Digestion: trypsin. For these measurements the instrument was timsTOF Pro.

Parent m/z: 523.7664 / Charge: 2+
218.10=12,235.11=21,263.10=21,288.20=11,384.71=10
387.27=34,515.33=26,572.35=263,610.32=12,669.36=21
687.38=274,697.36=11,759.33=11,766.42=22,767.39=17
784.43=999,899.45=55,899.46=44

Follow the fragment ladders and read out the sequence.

For the precursor at m/z 523.7664 in charge state 2+, the neutral mass is 1045.518 Da.

y fragments, read from the C-terminus, starting with one water and one proton (19.018):
y2 288.20: +269.18 = possibly L/I + R
y3 387.27: +99.07 = V
y4 515.33: +128.06 = Q
y5 572.35: +57.02 = G
y6 687.38: +115.03 = D
y7 784.43: +97.05 = P
y8 899.46: +115.03 = D
Delta (MH+ - last y): 147.07 = F

Series: b; read from: N-terminus; start: a proton (1.007):
b2 263.10: +262.09 = possibly D + F, or M + M
b? 759.33: +496.23 = unidentified residues
MH+ less water exceeds the last b ion by 269.18, corresponding to possibly L/I + R

These singly charged ions give only part of the sequence: FDPDGQV<gap 269.18>.

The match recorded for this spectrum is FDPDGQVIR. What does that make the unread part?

Gap 269.18 -> IR (269.185)
Peptide mass: 1045.519 Da (calculated).

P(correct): 99%
Matched peaks: 288.20 [y2], 387.27 [y3], 515.33 [y4], 572.35 [y5], 687.38 [y6], 784.43 [y7], 899.46 [y8], 263.10 [b2], 759.33 [b7], 766.42 [y7-H2O], 767.39 [y7-NH3], 235.11 [a2], 610.32 [int. PDGQVI]